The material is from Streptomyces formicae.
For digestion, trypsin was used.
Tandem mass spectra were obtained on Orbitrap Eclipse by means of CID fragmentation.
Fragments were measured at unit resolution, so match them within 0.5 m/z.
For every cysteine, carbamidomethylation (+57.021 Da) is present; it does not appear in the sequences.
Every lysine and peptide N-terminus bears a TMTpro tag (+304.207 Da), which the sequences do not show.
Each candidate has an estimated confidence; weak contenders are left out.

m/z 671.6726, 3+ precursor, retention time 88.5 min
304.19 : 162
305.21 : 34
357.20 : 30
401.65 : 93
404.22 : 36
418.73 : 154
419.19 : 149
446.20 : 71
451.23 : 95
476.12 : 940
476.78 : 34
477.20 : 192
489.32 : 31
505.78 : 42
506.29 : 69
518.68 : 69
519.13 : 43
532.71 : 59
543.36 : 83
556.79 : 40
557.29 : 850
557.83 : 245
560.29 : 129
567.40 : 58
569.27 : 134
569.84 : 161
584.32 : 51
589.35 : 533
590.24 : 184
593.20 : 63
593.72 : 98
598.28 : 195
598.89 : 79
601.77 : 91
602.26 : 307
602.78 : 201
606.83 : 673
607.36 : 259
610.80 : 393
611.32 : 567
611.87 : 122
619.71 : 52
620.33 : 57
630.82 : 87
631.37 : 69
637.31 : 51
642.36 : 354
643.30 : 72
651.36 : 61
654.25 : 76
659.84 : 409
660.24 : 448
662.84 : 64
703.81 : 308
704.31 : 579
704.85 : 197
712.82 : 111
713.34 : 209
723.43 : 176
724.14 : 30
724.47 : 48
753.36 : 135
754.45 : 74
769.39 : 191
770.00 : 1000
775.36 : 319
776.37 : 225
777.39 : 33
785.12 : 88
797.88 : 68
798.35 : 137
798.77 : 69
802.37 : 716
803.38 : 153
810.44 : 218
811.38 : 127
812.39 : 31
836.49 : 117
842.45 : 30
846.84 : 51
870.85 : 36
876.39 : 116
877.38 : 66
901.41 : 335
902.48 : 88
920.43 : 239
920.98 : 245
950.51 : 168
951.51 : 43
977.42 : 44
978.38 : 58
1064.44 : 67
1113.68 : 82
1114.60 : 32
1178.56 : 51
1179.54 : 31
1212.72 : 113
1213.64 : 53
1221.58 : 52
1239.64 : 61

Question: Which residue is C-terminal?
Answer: Arginine [R].

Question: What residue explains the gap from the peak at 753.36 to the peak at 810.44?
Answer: Spacing 57.08 -> glycine (G), residue mass 57.02.

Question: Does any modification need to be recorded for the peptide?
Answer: No reportable modification.

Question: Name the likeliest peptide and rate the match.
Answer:
1. VYWGPETTWLGDER	99%

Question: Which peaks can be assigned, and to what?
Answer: 476.12: y4 | 589.35: y5 | 610.80: b8-H2O²⁺ | 775.36: y6 | 703.81: b9-H2O²⁺ | 602.26: y10²⁺ | 920.43: b13²⁺ | 810.44: b4 | 713.34: b9²⁺ | 769.39: b10²⁺ | 590.24: y5 isotope | 304.19: y2 | 419.19: y3 | 798.35: b11²⁺ | 753.36: b3 | 569.27: b7²⁺ | 560.29: b7-H2O²⁺ | 811.38: b4 isotope | 876.39: y7 | 630.82: y11²⁺ | 754.45: b3 isotope | 877.38: y7 isotope | 567.40: b2 | 977.42: y8 | 404.22: b1 | 489.32: y8²⁺

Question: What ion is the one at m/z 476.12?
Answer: The signal at m/z 476.12 is annotated y4: the last 4 residues (GDER), charge 1+.

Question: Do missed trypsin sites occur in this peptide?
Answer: It has none.

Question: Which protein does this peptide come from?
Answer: Catalase-peroxidase (katG, A0ABY3WQJ1), residues 198 to 211.